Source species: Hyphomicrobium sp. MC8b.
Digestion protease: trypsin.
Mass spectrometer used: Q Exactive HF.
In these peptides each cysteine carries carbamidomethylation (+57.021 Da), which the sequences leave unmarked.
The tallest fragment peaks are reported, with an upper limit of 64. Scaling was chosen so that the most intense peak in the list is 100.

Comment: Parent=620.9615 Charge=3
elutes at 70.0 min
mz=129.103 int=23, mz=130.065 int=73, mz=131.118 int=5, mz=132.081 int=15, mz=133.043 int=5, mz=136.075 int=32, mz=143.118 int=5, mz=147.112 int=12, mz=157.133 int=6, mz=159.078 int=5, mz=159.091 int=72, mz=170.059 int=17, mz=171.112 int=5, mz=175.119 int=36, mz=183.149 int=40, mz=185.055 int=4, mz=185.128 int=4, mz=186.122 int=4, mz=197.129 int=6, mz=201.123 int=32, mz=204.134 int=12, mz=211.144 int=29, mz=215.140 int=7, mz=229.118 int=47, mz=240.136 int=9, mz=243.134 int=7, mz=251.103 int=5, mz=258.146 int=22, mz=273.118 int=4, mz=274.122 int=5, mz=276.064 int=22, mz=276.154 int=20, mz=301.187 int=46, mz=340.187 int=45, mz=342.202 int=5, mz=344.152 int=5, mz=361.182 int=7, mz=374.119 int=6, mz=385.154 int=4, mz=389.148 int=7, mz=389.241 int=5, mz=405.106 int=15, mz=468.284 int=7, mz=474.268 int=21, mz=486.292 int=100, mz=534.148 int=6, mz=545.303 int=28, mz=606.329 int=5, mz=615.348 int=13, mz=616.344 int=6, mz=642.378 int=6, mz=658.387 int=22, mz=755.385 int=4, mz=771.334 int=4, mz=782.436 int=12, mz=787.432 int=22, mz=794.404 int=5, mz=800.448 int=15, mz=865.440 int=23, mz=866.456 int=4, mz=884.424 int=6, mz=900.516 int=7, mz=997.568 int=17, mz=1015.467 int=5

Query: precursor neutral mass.
Applying (m/z − 1.00728) × 3 yields 1859.863 Da.

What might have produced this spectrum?
VELCDEEWGTGVPLEK (almost certain, 99%)

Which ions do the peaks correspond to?
  129.103 y1-18
  133.043 C(cam) immonium
  147.112 y1
  159.091 W immonium
  201.123 a2
  229.118 b2
  258.146 y2-18
  276.154 y2
  340.187 int(PLE)
  342.202 b3
  374.119 int(DEE)
  389.148 int(LCD)
  389.241 y3
  405.106 int(CDE)
  468.284 y4-18
  486.292 y4
  534.148 int(CDEE)
  642.378 y6
  782.436 y8-18
  800.448 y8

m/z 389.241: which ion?
The m/z 389.241 peak is y3, meaning the last 3 residues (LEK), charge 1+.